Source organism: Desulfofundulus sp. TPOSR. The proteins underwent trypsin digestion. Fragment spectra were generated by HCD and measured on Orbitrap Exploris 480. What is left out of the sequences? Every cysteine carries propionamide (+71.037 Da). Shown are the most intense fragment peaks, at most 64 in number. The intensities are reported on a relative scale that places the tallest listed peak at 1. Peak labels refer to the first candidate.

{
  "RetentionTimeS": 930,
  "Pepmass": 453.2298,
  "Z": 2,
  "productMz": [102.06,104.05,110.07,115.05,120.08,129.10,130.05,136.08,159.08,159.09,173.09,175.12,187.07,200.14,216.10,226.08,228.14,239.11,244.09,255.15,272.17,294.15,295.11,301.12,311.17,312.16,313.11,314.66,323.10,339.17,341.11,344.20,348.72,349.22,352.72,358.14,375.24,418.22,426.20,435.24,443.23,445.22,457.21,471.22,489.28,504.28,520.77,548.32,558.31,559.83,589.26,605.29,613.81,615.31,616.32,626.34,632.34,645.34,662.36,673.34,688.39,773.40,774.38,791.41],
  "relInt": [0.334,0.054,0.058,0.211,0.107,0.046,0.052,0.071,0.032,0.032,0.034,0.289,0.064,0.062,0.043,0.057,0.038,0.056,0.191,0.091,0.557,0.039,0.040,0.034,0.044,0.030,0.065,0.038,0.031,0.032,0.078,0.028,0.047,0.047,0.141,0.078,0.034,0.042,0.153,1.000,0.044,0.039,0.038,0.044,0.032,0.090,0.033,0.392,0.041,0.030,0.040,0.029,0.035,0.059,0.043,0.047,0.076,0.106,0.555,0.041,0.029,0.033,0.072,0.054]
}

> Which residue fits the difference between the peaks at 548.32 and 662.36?
It works out to 114.04, which fits asparagine (N) (residue mass 114.04).

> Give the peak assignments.
ion	m/z
E immonium	102.06
b2	115.05
Y immonium	136.08
internal GE-CO	159.08
y1	175.12
internal GE	187.07
internal NI-CO	200.14
a3	216.10
b3-H2O	226.08
internal NI	228.14
b3	244.09
y2-NH3	255.15
y2	272.17
internal GEN	301.12
b4-NH3	341.11
b4	358.14
y3	435.24
a5	443.23
b5	471.22
y4	548.32
y5-NH3	645.34
y5	662.36
y6-H2O	773.40
y6-NH3	774.38
y6	791.41

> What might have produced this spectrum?
GGENIYPR (near certain, 99%)

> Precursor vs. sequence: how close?
The calculated m/z is 453.2274, so the error is +5.3 ppm.

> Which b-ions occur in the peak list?
b2, b3, b4 and b5.